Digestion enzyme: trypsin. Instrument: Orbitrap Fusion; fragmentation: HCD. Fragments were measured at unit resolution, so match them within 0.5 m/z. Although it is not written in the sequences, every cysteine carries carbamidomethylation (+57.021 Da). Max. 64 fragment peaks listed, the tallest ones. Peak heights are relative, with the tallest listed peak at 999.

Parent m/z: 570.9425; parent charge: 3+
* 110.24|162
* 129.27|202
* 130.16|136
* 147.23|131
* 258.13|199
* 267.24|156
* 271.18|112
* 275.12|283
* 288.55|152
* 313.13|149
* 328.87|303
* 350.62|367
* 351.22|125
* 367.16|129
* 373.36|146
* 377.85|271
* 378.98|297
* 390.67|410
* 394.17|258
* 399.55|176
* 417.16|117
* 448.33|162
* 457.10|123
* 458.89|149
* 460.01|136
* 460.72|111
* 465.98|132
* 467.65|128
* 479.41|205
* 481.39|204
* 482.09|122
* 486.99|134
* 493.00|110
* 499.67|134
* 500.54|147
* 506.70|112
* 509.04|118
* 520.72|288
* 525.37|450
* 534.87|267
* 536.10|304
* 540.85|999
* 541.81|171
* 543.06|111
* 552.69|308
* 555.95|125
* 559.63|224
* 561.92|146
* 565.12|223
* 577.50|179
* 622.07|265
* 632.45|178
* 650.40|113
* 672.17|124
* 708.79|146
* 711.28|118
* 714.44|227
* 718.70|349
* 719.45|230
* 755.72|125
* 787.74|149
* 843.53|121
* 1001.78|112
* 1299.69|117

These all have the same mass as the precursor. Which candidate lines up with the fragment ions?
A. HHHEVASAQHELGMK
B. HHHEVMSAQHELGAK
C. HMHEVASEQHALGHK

A; HHHEVASAQHELGMK. In terms of matched b and y ions, the counts are 18 for A, 9 for B and 7 for C.

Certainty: 99%
Annotated peaks: 147.23 [y1] | 271.18 [b4++] | 275.12 [b2] | 390.67 [b7-H2O++] | 394.17 [b3-H2O] | 448.33 [y4] | 499.67 [b9++] | 525.37 [y14+++] | 536.10 [y10++] | 565.12 [prec-H2O+++] | 577.50 [y5 or y11-NH3++] | 632.45 [b11++] | 650.40 [y12++] | 711.28 [b6] | 714.44 [y6] | 718.70 [y13++] | 787.74 [y14++] | 1299.69 [y12]